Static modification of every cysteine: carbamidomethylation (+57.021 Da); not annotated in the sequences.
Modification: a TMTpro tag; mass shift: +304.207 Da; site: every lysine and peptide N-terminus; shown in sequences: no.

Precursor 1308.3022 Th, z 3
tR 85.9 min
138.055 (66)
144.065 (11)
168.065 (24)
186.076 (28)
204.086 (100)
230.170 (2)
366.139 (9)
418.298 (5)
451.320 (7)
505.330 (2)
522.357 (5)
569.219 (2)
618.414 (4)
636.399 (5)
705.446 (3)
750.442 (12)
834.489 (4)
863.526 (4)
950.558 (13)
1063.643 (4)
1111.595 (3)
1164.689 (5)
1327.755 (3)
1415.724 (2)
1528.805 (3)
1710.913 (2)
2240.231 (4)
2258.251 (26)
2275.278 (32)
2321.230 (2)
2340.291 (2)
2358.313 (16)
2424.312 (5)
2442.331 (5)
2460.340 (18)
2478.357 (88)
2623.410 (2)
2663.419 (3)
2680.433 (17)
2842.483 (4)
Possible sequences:
1. LSLSENYTLSINNAK, glycosylated (about 1648 Da of glycan, composition uncertain) (prob. 0.90)
Measured neutral mass: 3921.885 Da
Marked peaks:
138.055 (66) oxonium HexNAc fragment
144.065 (11) oxonium HexNAc fragment
168.065 (24) oxonium HexNAc-2H2O
186.076 (28) oxonium HexNAc-H2O
204.086 (100) oxonium HexNAc
230.170 (2) unknown
366.139 (9) oxonium HexHexNAc
418.298 (5) b1
451.320 (7) y1
505.330 (2) b2
522.357 (5) y2
569.219 (2) unknown
618.414 (4) b3
636.399 (5) y3
705.446 (3) b4
750.442 (12) y4
834.489 (4) b5
863.526 (4) y5
950.558 (13) y6
1063.643 (4) y7
1111.595 (3) b7
1164.689 (5) y8
1327.755 (3) y9
1415.724 (2) unknown
1528.805 (3) unknown
1710.913 (2) unknown
2240.231 (4) unknown
2258.251 (26) unknown
2275.278 (32) Y0
2321.230 (2) unknown
2340.291 (2) unknown
2358.313 (16) unknown
2424.312 (5) unknown
2442.331 (5) unknown
2460.340 (18) unknown
2478.357 (88) Y1
2623.410 (2) unknown
2663.419 (3) unknown
2680.433 (17) unknown
2842.483 (4) unknown

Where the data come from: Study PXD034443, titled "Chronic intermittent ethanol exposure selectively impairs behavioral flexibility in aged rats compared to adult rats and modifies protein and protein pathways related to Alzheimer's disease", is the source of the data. This one is from Rattus norvegicus. Recorded for this sample: material: hippocampus; time: young adult (8 weeks old at start); tmt mix: ethanol gavage and water gavage rats; fraction: 8. Proteolytic enzyme: trypsin. Instrument = Q Exactive HF.